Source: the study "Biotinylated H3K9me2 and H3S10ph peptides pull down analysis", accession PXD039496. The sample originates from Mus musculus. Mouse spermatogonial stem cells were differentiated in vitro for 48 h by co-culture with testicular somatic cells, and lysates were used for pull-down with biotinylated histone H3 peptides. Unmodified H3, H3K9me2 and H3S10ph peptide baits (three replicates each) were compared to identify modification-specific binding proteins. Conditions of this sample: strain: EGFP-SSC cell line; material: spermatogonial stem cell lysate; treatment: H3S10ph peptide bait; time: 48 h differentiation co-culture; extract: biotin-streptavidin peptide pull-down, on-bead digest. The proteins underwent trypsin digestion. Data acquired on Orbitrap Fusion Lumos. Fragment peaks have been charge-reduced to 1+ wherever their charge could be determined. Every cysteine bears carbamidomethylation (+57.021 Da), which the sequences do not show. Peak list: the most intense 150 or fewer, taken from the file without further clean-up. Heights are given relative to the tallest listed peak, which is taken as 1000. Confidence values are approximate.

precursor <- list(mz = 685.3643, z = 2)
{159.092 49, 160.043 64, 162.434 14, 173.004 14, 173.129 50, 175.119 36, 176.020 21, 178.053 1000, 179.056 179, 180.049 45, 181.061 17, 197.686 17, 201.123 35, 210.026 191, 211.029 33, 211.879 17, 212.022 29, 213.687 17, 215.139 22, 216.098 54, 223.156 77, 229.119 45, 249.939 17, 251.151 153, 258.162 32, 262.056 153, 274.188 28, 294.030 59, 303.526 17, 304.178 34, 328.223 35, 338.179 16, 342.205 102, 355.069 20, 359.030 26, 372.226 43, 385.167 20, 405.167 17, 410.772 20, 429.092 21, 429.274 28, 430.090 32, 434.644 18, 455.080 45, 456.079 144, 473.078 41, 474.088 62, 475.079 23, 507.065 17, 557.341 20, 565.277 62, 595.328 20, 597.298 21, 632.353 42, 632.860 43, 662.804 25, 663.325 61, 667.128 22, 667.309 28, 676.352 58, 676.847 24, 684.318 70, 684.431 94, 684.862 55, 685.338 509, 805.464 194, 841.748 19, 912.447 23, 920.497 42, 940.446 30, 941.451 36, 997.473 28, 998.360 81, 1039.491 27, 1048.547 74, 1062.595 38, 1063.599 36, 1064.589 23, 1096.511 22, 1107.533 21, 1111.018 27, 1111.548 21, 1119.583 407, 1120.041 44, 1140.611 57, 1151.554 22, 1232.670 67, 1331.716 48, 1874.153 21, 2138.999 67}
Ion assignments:
175.119 y1 +R
274.188 y2 +V
595.328 y5 +FSS
805.464 y7 +PL
920.497 y8 +D
1048.547 y9 +Q
1119.583 y10 +A
1232.670 y11 +L
251.151 b2 +HL
565.277 b5 +AQD
304.178 b3-H2O
223.156 a2
676.352 prec-H2O^2
Best match: HLAQDPLFSSVR
P(correct): 0.99
Formula: C61H96N18O18; Calculated mass: 1368.7150 Da; Precursor mass error: -0.7 ppm; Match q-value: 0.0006; From protein: Nucleolar protein 6 (Nol6, Q8R5K4); Position in protein: 222-233; Specificity: one end was not made by the enzyme; Order not shown by the fragments: P6-L7, F8-S10